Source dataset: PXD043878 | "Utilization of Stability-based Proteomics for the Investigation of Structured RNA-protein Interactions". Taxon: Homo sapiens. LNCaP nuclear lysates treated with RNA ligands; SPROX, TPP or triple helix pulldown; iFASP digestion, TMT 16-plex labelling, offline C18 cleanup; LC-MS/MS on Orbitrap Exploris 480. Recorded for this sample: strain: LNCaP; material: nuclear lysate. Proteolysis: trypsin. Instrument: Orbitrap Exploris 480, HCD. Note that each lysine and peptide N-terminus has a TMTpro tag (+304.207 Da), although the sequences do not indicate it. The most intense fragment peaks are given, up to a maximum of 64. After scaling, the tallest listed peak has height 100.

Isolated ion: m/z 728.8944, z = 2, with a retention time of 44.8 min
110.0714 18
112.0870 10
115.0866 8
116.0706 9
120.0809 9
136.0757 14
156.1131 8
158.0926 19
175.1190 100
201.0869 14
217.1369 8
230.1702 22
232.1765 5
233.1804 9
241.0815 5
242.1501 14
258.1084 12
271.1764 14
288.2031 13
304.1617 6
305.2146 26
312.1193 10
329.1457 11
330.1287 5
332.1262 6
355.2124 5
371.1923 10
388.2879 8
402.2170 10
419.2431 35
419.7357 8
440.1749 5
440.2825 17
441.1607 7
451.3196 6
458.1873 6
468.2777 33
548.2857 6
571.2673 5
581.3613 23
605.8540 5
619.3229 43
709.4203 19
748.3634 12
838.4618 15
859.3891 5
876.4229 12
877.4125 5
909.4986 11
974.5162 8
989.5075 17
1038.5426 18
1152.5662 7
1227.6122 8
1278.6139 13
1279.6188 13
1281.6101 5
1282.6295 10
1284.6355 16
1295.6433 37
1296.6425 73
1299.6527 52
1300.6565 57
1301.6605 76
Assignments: {"y1": 175.12, "y2": 288.20, "y3": 419.24, "y4": 548.29, "y5": 619.32, "y6": 748.36, "y7": 876.42, "y8": 989.51, "b1": 468.28, "b2": 581.36, "b3": 709.42, "b4": 838.46, "b5": 909.50, "b6": 1038.54, "y1-NH3": 158.09, "y2-NH3": 271.18, "y3-NH3": 402.22, "y7-NH3": 859.39, "b7-NH3": 1152.57, "a1": 440.28, "int. EA": 201.09, "int. IQ": 242.15, "int. QE": 258.11, "int. EAE-H2O": 312.12, "int. QEA": 329.15, "int. EAE": 330.13, "int. AEM": 332.13, "int. IQE": 371.19, "int. QEAE": 458.19, "immonium R-NH3": 112.09, "immonium Y": 136.08, "cleaved tag": 305.21}
Rank 1: YIQEAEMLR - high
PTMs: only the fixed ones
Theoretical neutral mass: 1455.7716 Da
Matched intensity: 52%
Bond coverage: 8 of 8
Source protein: Cleavage stimulation factor subunit 1 (CSTF1, Q05048)
Location: 213-221
Protein's organism: Homo sapiens